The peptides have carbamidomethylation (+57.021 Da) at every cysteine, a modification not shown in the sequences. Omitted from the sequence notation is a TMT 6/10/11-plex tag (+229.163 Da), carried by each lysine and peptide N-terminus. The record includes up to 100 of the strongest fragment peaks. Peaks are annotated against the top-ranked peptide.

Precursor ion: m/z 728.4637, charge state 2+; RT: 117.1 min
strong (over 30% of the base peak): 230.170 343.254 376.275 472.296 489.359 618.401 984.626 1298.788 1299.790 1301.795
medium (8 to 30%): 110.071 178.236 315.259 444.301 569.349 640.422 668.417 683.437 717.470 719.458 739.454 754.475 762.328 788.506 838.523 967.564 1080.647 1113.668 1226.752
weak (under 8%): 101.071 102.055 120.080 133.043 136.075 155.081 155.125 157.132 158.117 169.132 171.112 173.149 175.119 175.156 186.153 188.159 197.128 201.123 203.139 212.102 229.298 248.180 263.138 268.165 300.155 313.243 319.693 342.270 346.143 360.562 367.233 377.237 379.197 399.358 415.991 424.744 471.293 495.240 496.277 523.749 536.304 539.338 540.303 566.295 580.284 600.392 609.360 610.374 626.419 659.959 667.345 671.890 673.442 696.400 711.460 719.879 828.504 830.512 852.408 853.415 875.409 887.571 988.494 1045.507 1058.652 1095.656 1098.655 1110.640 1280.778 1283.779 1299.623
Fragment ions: 102.055 Imm-E, 169.132 internal-PV-CO, 171.112 internal-VA, 197.128 internal-PV, 230.170 tag ion, 268.165 internal-PVA, 300.155 internal-AVE, 315.259 a1, 343.254 b1, 367.233 internal-PVAV, 376.275 y1, 444.301 a2, 472.296 b2, 489.359 y2, 496.277 internal-PVAVE, 569.349 b3, 600.392 y3-H2O, 609.360 internal-PVAVEL, 618.401 y3, 640.422 a4, 668.417 b4, 711.460 a5, 717.470 y4, 719.458 p-H2O 2+, 739.454 b5, 788.506 y5, 838.523 b6, 887.571 y6, 967.564 b7, 984.626 y7, 1080.647 b8, 1095.656 y8-H2O, 1113.668 y8
Peptide call: LEPVAVELK, 0.99
PTMs: only the fixed ones
Theoretical neutral mass: 1454.9114 Da
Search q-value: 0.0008
From protein: Phosphoglycerate kinase (PGK1, A0ABI7VS88)
Protein's organism: Felis catus
Specificity: one end was not made by the enzyme
Order taken from the database: none

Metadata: Organism of origin: Felis catus. Sample conditions: material: kidney cortex. The proteins were cleaved with trypsin. MS instrument: Orbitrap Fusion Lumos.